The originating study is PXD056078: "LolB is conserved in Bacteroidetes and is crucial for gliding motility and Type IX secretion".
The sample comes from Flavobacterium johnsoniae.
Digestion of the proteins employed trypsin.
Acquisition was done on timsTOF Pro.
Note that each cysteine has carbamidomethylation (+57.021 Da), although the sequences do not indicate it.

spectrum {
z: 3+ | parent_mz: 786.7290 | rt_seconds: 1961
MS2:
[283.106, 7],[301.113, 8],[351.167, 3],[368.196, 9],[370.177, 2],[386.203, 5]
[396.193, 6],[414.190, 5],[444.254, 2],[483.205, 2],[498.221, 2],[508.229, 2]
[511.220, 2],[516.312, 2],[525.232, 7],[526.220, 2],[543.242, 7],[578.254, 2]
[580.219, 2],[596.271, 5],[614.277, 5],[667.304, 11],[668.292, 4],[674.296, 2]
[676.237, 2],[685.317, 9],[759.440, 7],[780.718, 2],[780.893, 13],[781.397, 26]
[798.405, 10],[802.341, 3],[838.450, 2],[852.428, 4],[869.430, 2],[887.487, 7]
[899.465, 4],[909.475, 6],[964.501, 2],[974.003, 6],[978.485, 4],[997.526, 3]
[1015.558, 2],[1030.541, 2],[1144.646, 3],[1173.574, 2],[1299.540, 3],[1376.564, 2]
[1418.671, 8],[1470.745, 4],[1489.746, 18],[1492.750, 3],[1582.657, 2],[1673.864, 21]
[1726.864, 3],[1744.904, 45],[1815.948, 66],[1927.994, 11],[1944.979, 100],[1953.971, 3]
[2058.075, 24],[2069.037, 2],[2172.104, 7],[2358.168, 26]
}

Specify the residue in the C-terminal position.
Lysine, symbol K.

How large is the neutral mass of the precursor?
2357.165 Da, found by subtracting 1.00728 from the m/z and multiplying the difference by 3.

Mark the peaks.
516.31 y5, 759.44 y8 +GSV, 887.49 y9 +Q, 444.25 y9++, 1015.56 y10 +Q, 1489.75 y14, 780.89 y15++ +A, 1673.86 y16 +I, 1744.90 y17 +A, 1815.95 y18 +A, 1944.98 y19 +E, 2058.08 y20 +I, 2172.10 y21 +N, 301.11 b3 +EGN, 543.24 b5 +IE, 614.28 b6 +A, 685.32 b7 +A, 798.41 b8 +I, 869.43 b9 +A, 997.53 y10-H2O, 1726.86 y17-H2O, 899.47 y18-H2O++, 283.11 b3-H2O, 396.19 b4-H2O, 525.23 b5-H2O, 526.22 b5-NH3, 596.27 b6-H2O, 667.30 b7-H2O, 668.29 b7-NH3, 780.72 p-H2O+++, 2358.17 p

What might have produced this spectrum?
EGNIEAAIAACDKQQGSVANAIK (99%)